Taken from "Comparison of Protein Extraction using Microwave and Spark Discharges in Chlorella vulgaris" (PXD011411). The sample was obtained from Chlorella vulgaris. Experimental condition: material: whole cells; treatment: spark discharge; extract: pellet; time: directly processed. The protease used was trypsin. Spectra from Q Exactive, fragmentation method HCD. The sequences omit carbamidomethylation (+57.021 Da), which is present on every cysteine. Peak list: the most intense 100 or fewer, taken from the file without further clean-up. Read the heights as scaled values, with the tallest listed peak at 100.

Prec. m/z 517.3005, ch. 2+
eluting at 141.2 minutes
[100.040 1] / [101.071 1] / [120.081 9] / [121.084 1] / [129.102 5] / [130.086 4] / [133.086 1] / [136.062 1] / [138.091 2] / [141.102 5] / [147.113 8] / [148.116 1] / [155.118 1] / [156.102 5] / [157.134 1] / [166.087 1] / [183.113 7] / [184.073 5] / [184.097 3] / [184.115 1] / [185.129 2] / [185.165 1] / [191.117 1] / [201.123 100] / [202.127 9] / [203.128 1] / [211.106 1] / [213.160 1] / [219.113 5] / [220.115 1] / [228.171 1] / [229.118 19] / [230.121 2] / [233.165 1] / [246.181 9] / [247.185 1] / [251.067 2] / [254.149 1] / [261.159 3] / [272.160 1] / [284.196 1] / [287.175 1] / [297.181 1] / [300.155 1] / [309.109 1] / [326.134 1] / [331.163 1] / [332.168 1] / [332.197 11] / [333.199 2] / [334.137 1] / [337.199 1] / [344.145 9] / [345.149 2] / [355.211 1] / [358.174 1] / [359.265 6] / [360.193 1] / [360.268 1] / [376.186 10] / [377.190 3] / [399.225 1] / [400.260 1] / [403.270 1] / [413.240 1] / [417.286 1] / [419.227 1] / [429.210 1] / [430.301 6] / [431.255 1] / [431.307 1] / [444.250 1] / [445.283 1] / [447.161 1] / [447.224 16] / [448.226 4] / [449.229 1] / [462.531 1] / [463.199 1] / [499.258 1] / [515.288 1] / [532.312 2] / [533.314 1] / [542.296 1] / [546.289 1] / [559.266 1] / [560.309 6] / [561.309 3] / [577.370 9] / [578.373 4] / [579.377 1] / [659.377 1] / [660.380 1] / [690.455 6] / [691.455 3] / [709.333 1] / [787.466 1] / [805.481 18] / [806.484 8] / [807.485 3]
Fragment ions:
147.113 → y1 +K
246.181 → y2 +V
359.265 → y3 +L
430.301 → y4 +A
577.370 → y5 +F
690.455 → y6 +L
805.481 → y7 +D
229.118 → b2 +DL
344.145 → b3 +D
129.102 → y1-H2O
130.086 → y1-NH3
228.171 → y2-H2O
787.466 → y7-H2O
211.106 → b2-H2O
326.134 → b3-H2O
201.123 → a2
157.134 → int. AL-CO
185.129 → int. AL
185.165 → int. LV-CO
191.117 → int. FA-CO
213.160 → int. LV
219.113 → int. FA
233.165 → int. LF-CO
261.159 → int. LF
284.196 → int. ALV
332.197 → int. LFA
376.186 → int. DLF
445.283 → int. LFAL
447.224 → int. DLFA
120.081 → imm. F
121.084 → imm. F 13C
148.116 → y1 13C
202.127 → a2 13C
203.128 → a2 13C2
220.115 → int. FA 13C
230.121 → b2 13C
247.185 → y2 13C
333.199 → int. LFA 13C
345.149 → b3 13C
360.268 → y3 13C
377.190 → int. DLF 13C
431.307 → y4 13C
448.226 → int. DLFA 13C
449.229 → int. DLFA 13C2
578.373 → y5 13C
579.377 → y5 13C2
691.455 → y6 13C
806.484 → y7 13C
807.485 → y7 13C2
Likeliest peptide: DLDLFALVK
Est. probability: 99%
Other possibilities: n/a
Mods: none
Elemental formula: C49H80N10O14
Calculated monoisotopic mass: 1032.5855 Da
Precursor error: +0.9 ppm
Bond coverage: 7 of 8
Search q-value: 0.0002
Protein's organism: Chlorella vulgaris
Order not shown by the fragments: D1-L2